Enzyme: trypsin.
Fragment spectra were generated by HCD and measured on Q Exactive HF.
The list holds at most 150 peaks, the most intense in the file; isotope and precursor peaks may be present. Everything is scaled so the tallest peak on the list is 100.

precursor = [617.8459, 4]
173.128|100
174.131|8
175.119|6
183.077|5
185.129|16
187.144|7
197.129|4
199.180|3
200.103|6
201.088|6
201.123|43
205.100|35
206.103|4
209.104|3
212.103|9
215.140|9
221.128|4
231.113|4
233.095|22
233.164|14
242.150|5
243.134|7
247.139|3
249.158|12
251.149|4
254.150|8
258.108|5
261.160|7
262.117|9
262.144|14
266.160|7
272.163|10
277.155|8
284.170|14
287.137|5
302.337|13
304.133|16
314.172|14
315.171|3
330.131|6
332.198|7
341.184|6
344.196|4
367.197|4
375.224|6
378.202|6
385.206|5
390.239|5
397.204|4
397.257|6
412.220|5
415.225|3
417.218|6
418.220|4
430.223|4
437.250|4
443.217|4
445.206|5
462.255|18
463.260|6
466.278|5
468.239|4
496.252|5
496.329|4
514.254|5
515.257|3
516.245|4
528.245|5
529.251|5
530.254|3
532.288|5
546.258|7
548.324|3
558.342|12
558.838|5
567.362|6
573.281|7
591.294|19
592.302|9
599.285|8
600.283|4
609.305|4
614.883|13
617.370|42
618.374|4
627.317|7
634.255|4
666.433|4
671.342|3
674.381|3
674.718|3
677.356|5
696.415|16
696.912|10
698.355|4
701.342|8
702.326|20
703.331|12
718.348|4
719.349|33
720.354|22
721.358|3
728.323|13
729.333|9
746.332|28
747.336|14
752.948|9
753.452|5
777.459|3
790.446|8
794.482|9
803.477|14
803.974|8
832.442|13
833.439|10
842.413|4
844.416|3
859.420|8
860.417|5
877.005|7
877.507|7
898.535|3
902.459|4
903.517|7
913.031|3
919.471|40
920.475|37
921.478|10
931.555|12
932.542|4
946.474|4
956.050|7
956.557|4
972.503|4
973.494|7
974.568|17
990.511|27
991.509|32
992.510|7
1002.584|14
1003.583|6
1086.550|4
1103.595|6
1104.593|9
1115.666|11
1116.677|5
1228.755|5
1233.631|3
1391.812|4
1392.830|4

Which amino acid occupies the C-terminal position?
K, lysine.

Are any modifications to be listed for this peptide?
None.

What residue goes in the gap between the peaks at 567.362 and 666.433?
Delta = 99.071; match: valine (V) (residue mass 99.068).

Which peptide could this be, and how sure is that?
SLASAQSAFTLYILAHQVAVLHK
Estimated probability: 0.99

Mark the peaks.
173.128: a_2, 201.123: b_2, 696.415: y_12 2+, 284.170: y_2, 803.477: y_14 2+, 1002.584: y_9, 614.883: y_11 2+, 931.555: y_8, 558.342: y_10 2+, 1115.666: y_10, 696.912: y_12 2+ isotope, 272.163: b_3, 752.948: y_13 2+, 794.482: y_7, 803.974: y_14 2+ isotope, 174.131: a_2 isotope, 254.150: b_3-H2O, 956.050: y_17 2+, 877.507: y_15 2+ isotope, 903.517: y_16-H2O 2+, 627.317: b_7-H2O, 877.005: y_15 2+, 266.160: y_2-H2O, 567.362: y_5, 378.202: internal TLY, 397.257: y_3, 1003.583: y_9 isotope, 341.184: b_4-H2O, 412.220: b_5-H2O, 466.278: y_8 2+, 287.137: internal SAQ, 753.452: y_13 2+ isotope, 390.239: internal LYI, 1228.755: y_11, 1116.677: y_10 isotope, 956.557: y_17 2+ isotope, 1391.812: y_12, 496.329: y_4, 430.223: b_5, 666.433: y_6, 946.474: b_10-H2O, 698.355: b_8-H2O, 777.459: y_7-NH3

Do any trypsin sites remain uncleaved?
Count: 0.

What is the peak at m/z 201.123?
m/z 201.123 is b_2: the first 2 residues (SL), charge 1+.

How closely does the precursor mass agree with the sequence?
Referenced to the computed m/z of 617.8470, the error is -1.7 ppm.

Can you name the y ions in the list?
y2, y3, y4, y5, y6, y7, y8, y9, y10, y11, y12, y13, y14, y15 and y17.